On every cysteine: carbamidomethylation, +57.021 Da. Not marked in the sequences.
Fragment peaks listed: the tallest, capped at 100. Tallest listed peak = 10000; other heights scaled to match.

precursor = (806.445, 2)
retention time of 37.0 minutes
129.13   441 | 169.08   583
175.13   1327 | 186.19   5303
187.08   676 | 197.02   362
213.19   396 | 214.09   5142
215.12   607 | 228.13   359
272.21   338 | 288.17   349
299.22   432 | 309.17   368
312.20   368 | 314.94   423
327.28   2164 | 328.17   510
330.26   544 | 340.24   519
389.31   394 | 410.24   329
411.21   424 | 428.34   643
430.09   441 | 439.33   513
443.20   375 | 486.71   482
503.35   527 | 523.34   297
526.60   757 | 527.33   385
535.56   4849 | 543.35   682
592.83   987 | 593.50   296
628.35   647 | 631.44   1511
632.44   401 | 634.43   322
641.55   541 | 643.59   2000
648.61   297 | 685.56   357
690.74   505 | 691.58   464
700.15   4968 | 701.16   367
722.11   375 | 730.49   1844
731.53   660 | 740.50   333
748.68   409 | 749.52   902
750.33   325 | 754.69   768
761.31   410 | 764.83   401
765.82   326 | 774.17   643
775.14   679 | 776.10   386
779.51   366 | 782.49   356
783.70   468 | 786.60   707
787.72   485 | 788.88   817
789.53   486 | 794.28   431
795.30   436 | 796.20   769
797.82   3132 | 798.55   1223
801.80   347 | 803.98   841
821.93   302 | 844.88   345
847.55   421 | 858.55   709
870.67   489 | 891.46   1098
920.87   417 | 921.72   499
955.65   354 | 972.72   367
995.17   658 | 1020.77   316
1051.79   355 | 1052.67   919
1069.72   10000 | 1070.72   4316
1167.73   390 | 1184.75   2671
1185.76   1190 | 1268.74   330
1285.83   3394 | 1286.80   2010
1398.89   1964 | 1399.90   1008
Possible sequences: {"NVLTDPNKVQNTIR": 0.99}
Elemental formula: C68H118N22O23; Explained intensity: 69%; Backbone bonds with an ion: 12 of 13; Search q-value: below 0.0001; Protein match: Serine-rich adhesin platelets domain-containing (TGME49_310970, S8EYB9); Protein positions: 2703-2716
Peaks accounted for:
mz,ion
175.13,y1
186.19,a2
214.09,b2
299.22,a3
309.17,b3-H2O
327.28,b3
389.31,y3
410.24,b4-H2O
411.21,b4-NH3
428.34,b4
503.35,y4
535.56,y9++
543.35,b5
592.83,y10++
631.44,y5
632.44,y5 iso1
643.59,y11++
700.15,y12++
730.49,y6
731.53,y6 iso1
749.52,y13++
797.82,precursor-H2O++
858.55,y7
955.65,y8-NH3
972.72,y8
1052.67,y9-NH3
1069.72,y9
1070.72,y9 iso1
1167.73,y10-NH3
1184.75,y10
1185.76,y10 iso1
1268.74,y11-NH3
1285.83,y11
1286.80,y11 iso1
1398.89,y12
1399.90,y12 iso1

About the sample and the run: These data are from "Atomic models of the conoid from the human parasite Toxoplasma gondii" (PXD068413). Source organism: Toxoplasma gondii. Protein digestion was performed with trypsin. The instrument in this experiment was Orbitrap Eclipse. Expect fragment mass errors of up to 0.5 m/z.